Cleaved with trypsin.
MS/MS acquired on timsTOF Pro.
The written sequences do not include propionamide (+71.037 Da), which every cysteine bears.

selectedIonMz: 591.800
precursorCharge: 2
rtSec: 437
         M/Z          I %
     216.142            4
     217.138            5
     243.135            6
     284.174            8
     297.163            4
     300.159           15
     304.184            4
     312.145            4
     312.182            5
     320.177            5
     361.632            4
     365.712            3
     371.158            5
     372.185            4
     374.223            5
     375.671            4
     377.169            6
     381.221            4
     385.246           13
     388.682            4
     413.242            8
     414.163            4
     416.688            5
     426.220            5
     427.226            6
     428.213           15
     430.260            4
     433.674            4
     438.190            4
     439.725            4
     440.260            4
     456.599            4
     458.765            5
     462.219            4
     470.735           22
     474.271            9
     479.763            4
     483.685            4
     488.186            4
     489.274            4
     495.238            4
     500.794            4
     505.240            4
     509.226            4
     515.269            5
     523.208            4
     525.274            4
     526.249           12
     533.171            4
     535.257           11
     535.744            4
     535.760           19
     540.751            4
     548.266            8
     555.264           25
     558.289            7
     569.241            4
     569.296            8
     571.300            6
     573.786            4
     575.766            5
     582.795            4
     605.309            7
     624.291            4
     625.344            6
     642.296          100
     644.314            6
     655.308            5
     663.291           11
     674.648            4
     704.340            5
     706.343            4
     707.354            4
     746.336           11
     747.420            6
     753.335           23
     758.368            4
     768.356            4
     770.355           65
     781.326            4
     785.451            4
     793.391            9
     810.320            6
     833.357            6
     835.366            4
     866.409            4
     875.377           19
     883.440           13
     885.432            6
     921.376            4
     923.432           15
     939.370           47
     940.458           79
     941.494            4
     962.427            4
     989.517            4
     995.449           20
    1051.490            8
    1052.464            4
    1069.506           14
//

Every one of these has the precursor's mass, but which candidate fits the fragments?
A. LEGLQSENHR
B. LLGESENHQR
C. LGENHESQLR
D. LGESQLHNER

Candidate A.

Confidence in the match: 0.99
Peak labels: 243.135: b2, 300.159: b3, 312.182: y2, 377.169: y6-17^2, 385.246: a4, 413.242: b4, 426.220: y3, 428.213: int. EGLQ, 462.219: y8-17^2, 470.735: y8^2, 526.249: y9-18^2, 535.257: y9^2, 555.264: y4, 582.795: precursor-18^2, 624.291: y5-18, 642.296: y5, 753.335: y6-17, 770.355: y6, 866.409: y7-17, 883.440: y7, 923.432: y8-17, 940.458: y8, 1051.490: y9-18, 1069.506: y9